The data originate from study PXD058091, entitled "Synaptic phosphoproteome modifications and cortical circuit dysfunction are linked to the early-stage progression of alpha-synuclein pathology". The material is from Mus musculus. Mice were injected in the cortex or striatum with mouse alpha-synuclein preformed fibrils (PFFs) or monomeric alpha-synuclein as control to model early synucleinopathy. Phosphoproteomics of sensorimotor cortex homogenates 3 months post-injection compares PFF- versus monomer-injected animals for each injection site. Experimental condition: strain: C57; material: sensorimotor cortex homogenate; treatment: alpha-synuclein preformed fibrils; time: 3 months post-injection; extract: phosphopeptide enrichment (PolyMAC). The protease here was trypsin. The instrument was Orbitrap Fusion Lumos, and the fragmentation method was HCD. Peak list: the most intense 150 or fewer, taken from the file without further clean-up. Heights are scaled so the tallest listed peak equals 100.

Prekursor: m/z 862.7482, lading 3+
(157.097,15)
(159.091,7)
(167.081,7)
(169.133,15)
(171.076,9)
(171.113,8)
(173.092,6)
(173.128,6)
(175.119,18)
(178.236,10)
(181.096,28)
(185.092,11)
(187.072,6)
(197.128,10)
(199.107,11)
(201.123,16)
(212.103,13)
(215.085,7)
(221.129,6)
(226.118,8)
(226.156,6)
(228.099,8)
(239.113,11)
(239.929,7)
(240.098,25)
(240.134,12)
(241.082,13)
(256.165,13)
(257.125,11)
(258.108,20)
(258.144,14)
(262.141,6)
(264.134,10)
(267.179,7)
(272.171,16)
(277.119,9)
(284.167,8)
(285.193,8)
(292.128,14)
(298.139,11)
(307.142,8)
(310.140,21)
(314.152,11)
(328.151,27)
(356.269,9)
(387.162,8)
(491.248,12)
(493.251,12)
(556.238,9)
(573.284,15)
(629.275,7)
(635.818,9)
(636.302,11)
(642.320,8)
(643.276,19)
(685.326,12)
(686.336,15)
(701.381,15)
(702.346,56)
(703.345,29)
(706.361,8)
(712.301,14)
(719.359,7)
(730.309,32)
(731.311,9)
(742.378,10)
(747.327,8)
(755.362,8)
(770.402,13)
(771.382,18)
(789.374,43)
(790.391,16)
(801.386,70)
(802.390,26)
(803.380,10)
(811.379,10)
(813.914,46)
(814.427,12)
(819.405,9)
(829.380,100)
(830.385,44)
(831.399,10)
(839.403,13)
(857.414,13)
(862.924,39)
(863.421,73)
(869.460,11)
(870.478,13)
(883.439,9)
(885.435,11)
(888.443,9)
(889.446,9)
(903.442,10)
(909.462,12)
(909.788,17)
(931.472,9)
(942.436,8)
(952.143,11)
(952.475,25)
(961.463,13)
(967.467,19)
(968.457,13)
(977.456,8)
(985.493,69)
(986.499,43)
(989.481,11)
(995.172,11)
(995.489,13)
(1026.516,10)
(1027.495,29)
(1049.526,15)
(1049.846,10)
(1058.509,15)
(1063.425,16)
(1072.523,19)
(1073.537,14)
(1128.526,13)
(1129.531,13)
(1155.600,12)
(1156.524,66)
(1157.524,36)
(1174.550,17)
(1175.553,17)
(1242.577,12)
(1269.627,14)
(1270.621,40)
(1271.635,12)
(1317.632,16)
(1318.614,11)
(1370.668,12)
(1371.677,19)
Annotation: {"240.13": "internal ASV-H2O", "257.13": "internal GQA", "258.14": "internal ASV", "262.14": "y(2)", "310.14": "internal PTE-H2O", "328.15": "internal PTE", "387.16": "b(3)", "491.25": "y(4)", "493.25": "y(9) 2+", "556.24": "internal PNTQD", "643.28": "b(6)", "685.33": "y(6)-NH3", "702.35": "y(6)", "703.35": "y(6) 13C", "712.30": "b(7)-H2O", "730.31": "b(7)", "731.31": "b(7) 13C", "771.38": "y(15)-H2O 2+", "789.37": "y(7)", "801.39": "b(16) 2+", "811.38": "b(8)-H2O", "829.38": "b(8)", "830.39": "b(8) 13C", "888.44": "y(8)", "889.45": "y(8) 13C", "968.46": "y(9)-NH3", "985.49": "y(9)", "986.50": "y(9) 13C", "1027.50": "b(10)", "1072.52": "y(10)", "1128.53": "a(11)", "1129.53": "a(11) 13C", "1156.52": "b(11)", "1157.52": "b(11) 13C", "1269.63": "b(12)", "1317.63": "y(13)"}
Proposed peptide: RDDGQASVPTEISGTSPVSPNTQDK [very high]
Molecular formula: C105H172N32O44; Intensity explained: 42%; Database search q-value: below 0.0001; From protein: Bridge-like lipid transfer protein family member 1 (Bltp1, A2AAE1); Position in protein: 1272-1296; Organism: Mus musculus; Observed mass: 2585.223 Da; Residues the ladder does not order: R1-D3, G4-A6, P9-T10, S13-T15, P20-N21, T22-Q23, D24-K25